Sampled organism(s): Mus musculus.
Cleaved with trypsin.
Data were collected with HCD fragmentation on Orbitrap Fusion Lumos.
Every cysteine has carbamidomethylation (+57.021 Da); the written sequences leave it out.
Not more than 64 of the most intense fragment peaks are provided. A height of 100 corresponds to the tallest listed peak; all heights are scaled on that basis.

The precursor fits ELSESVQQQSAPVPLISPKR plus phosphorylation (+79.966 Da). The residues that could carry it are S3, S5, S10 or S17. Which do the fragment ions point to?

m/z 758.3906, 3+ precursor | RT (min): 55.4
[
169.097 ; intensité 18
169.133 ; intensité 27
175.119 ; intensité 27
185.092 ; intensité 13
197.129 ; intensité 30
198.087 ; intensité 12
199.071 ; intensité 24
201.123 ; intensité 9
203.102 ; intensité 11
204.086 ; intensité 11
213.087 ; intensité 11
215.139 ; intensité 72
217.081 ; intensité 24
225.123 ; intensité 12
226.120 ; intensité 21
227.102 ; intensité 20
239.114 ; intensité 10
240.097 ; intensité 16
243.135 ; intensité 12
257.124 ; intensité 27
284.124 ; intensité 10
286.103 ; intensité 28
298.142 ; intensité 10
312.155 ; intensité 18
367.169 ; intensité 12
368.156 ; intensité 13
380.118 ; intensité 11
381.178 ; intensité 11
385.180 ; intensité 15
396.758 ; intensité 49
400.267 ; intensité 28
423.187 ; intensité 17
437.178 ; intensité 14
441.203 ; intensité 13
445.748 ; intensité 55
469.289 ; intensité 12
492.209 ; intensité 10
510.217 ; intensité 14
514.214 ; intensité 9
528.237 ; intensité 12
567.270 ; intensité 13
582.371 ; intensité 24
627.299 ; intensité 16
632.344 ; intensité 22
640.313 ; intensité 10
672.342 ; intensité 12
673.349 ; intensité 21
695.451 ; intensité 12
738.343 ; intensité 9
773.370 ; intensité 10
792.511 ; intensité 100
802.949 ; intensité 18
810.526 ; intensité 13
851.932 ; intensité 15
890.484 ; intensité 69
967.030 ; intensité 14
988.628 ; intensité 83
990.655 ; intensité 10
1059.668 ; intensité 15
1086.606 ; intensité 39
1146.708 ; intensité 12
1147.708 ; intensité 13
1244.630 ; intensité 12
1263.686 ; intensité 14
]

The modification must be on S17, not on S10, to fit y_7^2 at 445.748, y_7 at 890.484 and y_9 at 1086.606. The ions y_7^2 at 445.748, y_7 at 890.484 and y_9 at 1086.606 fit S17 and not S5. Fits S17, not S3: y_7^2 at 445.748, y_7 at 890.484 and y_9 at 1086.606. The modification sits at S17, so the peptide is ELSESVQQQSAPVPLIS[Phospho]PKR.

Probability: 99%
Labelled peaks: {"int AP": 169.097, "int PV-28": 169.133, "y_1": 175.119, "int PV": 197.129, "int SE-18": 199.071, "int LS": 201.123, "a_2": 215.139, "int SE": 217.081, "b_2-18": 225.123, "b_2": 243.135, "int QQ": 257.124, "b_3-18": 312.155, "y_7-98^2": 396.758, "y_3": 400.267, "b_4-18": 441.203, "y_7^2": 445.748, "y_4-98": 469.289, "b_5-18": 528.237, "y_4": 567.270, "y_5-98": 582.371, "b_6-18": 627.299, "y_6-98": 695.451, "b_7": 773.370, "y_7-98": 792.511, "y_7": 890.484, "y_18-98^2": 967.030, "y_9-98": 988.628, "y_10-98": 1059.668, "y_9": 1086.606, "y_11-98": 1146.708, "y_11-98+i": 1147.708}